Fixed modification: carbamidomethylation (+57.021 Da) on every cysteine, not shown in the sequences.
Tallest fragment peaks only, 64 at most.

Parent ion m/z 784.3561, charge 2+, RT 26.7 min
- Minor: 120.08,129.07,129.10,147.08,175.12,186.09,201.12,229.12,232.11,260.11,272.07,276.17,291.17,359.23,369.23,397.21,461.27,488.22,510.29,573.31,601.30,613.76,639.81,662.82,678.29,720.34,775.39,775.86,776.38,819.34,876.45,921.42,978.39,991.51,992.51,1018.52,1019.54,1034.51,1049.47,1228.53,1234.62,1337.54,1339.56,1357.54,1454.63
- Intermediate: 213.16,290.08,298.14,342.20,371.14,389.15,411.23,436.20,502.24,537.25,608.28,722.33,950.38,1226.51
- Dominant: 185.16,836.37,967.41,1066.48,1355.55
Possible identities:
#1 IVECVMNNATCTR (99%)
Modified residues: only the fixed ones
Chemical formula: C61H106N20O22S3
Monoisotopic mass: 1566.6953 Da
Explained intensity: 77%
Bond coverage: 11 of 12
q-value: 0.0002
Precursor neutral mass: 1566.698 Da
Specificity: one end was not made by the enzyme
Explained peaks: y8 (967.41); a2 (185.16); y7 (836.37); y11 (1355.55); y9 (1066.48); y10 (1226.51); b2 (213.16); y6 (722.33); y4 (537.25); y5 (608.28); int EC (290.08); int VEC (389.15); y3 (436.20); b4 (502.24); int VEC-H2O (371.14); b3 (342.20); y8-NH3 (950.38); y1 (175.12); y7-NH3 (819.34); int EC-H2O (272.07); b5 (601.30); int NA (186.09); y2 (276.17); int CV (260.11); int CV-CO (232.11); y11-H2O (1337.54); a5 (573.31); y10²⁺ (613.76); int VE (229.12); int VE-CO (201.12)

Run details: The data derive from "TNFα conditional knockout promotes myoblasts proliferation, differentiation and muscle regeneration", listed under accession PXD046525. The biological material was derived from Mus musculus. Sample details: material: primary myoblasts; genotype: floxed control (Tnf flox); time: 2 days differentiation; extract: cytoplasmic protein fraction. Protein digestion was performed with trypsin. The instrument was Orbitrap Exploris 480, and the fragmentation method was HCD.